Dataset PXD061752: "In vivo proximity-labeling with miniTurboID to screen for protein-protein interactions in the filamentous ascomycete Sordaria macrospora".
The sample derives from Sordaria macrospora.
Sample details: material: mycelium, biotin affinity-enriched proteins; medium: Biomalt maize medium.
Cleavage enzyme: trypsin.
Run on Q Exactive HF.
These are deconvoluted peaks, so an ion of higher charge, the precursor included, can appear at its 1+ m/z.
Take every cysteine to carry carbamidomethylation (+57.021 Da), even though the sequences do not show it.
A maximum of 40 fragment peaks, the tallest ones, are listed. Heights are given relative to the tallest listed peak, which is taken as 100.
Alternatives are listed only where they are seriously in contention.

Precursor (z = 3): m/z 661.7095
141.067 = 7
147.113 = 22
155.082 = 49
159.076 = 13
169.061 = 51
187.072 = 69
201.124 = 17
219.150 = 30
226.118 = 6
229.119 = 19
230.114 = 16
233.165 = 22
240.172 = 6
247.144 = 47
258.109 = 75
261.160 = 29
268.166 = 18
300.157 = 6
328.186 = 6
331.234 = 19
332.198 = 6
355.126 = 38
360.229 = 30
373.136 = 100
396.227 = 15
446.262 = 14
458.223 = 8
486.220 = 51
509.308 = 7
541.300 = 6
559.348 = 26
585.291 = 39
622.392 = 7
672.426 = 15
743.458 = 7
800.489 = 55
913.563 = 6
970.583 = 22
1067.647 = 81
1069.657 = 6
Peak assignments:
y1 147.113
y3 331.234
y4 446.262
y5 559.348
y6 672.426
y7 743.458
y8 800.489
y9 913.563
y10 970.583
y11 1067.647
b2 187.072
b3 258.109
b4 373.136
b5 486.220
b6 585.291
b2-H2O 169.061
b4-H2O 355.126
a2 159.076
a3 230.114
a5 458.223
int(PG) 155.082
int(DI-CO) 201.124
int(VF-CO) 219.150
int(APG) 226.118
int(DI) 229.119
int(FL-CO) 233.165
int(VF) 247.144
int(FL) 261.160
int(PGL) 268.166
int(ADI) 300.157
int(DIV) 328.186
int(FLA) 332.198
int(IVF) 360.229
int(PGLGA) 396.227
int(PGLGAI) 509.308
Hits:
#1 [+27.9949]-SAADIVFLAPGLGAIIDALK (0.90)
Mods: formylation on the N-terminus
Chemical formula: C92H151N21O27
Theoretical neutral mass: 1982.1088 Da
Precursor mass error: -1.1 ppm
Intensity explained: 97%
Backbone bonds with an ion: 15 of 19
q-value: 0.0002
From protein: Plasma membrane ATPase (SMACR_02399, A0A8S8ZI81)
Residues: 662-681
Species: Sordaria macrospora
Measured neutral mass: 1982.107 Da
Order not shown by the fragments: S1-A2, F7-A9, A18-L19